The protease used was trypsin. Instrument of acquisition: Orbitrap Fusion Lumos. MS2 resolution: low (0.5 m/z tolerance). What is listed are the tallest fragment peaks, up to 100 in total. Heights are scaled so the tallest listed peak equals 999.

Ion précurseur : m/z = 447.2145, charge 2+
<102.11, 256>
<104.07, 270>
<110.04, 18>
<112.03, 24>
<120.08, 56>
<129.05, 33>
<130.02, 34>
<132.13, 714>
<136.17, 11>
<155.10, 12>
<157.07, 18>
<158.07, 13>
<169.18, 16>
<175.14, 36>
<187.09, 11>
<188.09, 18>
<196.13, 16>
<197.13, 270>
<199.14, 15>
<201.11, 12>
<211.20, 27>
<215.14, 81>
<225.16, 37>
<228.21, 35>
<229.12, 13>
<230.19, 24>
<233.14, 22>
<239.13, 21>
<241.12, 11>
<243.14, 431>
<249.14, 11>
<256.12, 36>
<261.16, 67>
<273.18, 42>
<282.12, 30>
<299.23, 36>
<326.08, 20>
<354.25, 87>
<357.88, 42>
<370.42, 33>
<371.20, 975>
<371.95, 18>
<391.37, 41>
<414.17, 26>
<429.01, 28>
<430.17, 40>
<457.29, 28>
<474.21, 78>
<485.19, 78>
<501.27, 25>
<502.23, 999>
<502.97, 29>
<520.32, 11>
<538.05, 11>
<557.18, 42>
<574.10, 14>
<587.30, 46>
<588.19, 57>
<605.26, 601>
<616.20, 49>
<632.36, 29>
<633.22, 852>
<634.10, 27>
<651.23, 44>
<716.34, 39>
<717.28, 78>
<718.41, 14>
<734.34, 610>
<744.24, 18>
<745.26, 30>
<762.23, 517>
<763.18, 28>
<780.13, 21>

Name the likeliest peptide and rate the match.
RVDMMEL - firm, 98%

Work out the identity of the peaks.
132.13 = y(1); 261.16 = y(2); 256.12 = b(2); 371.20 = b(3); 502.23 = b(4); 633.22 = b(5); 762.23 = b(6); 239.13 = b(2)-NH3; 354.25 = b(3)-NH3; 485.19 = b(4)-NH3; 616.20 = b(5)-NH3; 745.26 = b(6)-NH3; 129.05 = a(1); 228.21 = a(2); 474.21 = a(4); 104.07 = imm(M); 634.10 = b(5) iso1; 763.18 = b(6) iso1